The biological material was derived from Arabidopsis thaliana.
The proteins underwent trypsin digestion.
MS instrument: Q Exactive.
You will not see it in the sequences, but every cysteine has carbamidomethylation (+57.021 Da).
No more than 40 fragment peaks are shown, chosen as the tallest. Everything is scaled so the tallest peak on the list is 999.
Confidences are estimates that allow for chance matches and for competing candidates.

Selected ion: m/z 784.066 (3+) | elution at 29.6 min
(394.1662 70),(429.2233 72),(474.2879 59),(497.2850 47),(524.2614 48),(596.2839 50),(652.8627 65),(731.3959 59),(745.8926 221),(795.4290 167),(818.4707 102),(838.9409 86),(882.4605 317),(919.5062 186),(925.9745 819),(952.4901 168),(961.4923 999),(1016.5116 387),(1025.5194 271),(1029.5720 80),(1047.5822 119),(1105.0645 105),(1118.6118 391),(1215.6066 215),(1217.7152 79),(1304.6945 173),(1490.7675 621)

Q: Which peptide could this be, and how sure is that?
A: AASAQASSSVGESVAQTSEKDVLK
Confidence: 99%
Lower-ranked matches: n/a

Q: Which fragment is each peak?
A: 474.2879 -> y_4, 818.4707 -> y_7, 919.5062 -> y_8, 1047.5822 -> y_9, 1118.6118 -> y_10, 1304.6945 -> y_12, 652.8627 -> y_12^2+, 1490.7675 -> y_14, 745.8926 -> y_14^2+, 795.4290 -> y_15^2+, 838.9409 -> y_16^2+, 882.4605 -> y_17^2+, 925.9745 -> y_18^2+, 961.4923 -> y_19^2+, 1025.5194 -> y_20^2+, 1029.5720 -> y_9-18, 952.4901 -> y_19-18^2+, 1016.5116 -> y_20-18^2+